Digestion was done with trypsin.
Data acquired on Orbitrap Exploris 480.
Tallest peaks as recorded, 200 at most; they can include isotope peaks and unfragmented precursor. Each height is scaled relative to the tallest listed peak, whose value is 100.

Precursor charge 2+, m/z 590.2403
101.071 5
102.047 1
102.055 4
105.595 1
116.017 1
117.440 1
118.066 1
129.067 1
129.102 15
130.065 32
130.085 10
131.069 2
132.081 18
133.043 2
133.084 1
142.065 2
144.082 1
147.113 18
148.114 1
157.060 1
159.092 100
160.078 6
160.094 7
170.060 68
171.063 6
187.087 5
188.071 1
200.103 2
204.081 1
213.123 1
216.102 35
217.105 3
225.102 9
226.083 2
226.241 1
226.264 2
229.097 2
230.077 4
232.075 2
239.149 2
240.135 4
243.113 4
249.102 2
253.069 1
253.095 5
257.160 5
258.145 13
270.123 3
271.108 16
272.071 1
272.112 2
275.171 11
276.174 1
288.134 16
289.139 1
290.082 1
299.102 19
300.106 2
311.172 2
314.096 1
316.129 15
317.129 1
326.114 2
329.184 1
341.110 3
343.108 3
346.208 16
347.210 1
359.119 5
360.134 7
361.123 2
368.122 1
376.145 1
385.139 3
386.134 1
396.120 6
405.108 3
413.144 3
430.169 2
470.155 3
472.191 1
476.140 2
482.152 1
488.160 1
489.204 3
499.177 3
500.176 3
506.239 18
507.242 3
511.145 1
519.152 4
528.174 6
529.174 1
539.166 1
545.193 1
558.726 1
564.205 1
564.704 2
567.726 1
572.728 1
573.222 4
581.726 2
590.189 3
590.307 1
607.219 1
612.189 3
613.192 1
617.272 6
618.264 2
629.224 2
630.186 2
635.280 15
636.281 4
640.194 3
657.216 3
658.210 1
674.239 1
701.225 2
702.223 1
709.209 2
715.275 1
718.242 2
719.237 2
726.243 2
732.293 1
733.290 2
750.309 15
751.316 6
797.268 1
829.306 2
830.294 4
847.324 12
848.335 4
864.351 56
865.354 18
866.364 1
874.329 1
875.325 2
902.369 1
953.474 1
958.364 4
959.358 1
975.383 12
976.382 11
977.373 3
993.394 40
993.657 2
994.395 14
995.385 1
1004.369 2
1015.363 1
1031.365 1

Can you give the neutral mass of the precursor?
Applying (m/z − 1.00728) × 2 yields 1178.466 Da.

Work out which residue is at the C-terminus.
K (lysine).

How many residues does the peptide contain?
9 residues in total.

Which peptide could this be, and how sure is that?
WENDEC(cam)AQK (99%)

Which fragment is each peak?
- 147.11: y1
- 275.17: y2
- 346.21: y3
- 506.24: y4
- 635.28: y5
- 750.31: y6
- 864.35: y7
- 993.39: y8
- 316.13: b2
- 430.17: b3
- 674.24: b5
- 129.10: y1-H2O
- 130.09: y1-NH3
- 257.16: y2-H2O
- 258.15: y2-NH3
- 329.18: y3-NH3
- 617.27: y5-H2O
- 732.29: y6-H2O
- 847.32: y7-NH3
- 975.38: y8-H2O
- 413.14: b3-NH3
- 528.17: b4-NH3
- 657.22: b5-NH3
- 1015.36: b8-H2O
- 288.13: a2
- 581.73: precursor-NH3^2
- 200.10: int(AQ)
- 204.08: int(C(cam)A-CO)
- 230.08: int(ND)
- 232.08: int(C(cam)A)
- 272.07: int(EC(cam)-H2O)
- 290.08: int(EC(cam))
- 341.11: int(END-H2O)
- 359.12: int(END)
- 360.13: int(C(cam)AQ)
- 405.11: int(DEC(cam))
- 488.16: int(ENDE)
- 519.15: int(NDEC(cam))
- 101.07: Imm-Q
- 102.06: Imm-E
- 133.04: Imm-C(cam)
- 159.09: Imm-W
- 148.11: y1+i
- 160.09: Imm-W+i
- 276.17: y2+i
- 289.14: a2+i
- 347.21: y3+i
- 507.24: y4+i
- 529.17: b4-NH3+i
- 636.28: y5+i
- 751.32: y6+i
- 848.34: y7-NH3+i
- 865.35: y7+i
- 866.36: y7+2i
- 976.38: y8-H2O+i
- 994.40: y8+i

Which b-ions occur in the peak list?
b2, b3 and b5.

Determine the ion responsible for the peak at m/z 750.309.
For m/z 750.309, the assignment is y6: the last 6 residues (DECAQK), charge 1+.

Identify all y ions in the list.
y1, y2, y3, y4, y5, y6, y7 and y8.